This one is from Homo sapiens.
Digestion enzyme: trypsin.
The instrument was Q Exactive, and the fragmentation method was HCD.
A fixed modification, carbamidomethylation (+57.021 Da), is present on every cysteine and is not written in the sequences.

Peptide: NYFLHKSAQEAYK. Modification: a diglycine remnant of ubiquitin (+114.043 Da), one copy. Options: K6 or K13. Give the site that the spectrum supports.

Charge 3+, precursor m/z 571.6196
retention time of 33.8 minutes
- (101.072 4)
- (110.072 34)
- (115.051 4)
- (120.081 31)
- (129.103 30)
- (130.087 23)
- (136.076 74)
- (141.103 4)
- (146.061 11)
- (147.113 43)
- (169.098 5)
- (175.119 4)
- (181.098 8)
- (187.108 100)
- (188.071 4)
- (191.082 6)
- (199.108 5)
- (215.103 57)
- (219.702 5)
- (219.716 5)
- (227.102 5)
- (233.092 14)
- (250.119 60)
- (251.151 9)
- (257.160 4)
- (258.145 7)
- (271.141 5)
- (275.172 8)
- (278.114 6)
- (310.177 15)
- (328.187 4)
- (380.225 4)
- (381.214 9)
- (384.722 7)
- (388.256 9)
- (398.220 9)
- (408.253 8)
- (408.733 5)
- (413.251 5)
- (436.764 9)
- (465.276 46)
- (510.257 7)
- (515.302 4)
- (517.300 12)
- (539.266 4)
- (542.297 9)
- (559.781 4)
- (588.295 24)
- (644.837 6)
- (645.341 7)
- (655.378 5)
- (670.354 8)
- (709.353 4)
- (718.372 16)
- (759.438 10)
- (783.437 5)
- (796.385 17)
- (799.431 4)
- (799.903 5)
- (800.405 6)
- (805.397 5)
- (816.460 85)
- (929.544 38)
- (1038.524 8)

The evidence from y1+ at 147.113, y2+ at 310.177 and y7+ at 796.385 fits K6 and not K13. The peptide is NYFLHK[GG]SAQEAYK, with the modification on K6.

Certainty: 99%
Fragment ions:
147.11,y1+
310.18,y2+
381.21,y3+
510.26,y4+
709.35,y6+
796.39,y7+
1038.52,y8+
588.30,y9++
644.84,y10++
718.37,y11++
799.90,y12++
278.11,b2+
129.10,y1-H2O+
130.09,y1-NH3+
250.12,a2+
398.22,internal FLH
101.07,imm(Q)
110.07,imm(H)
120.08,imm(F)
136.08,imm(Y)
645.34,y10++ 13C
800.41,y12++ 13C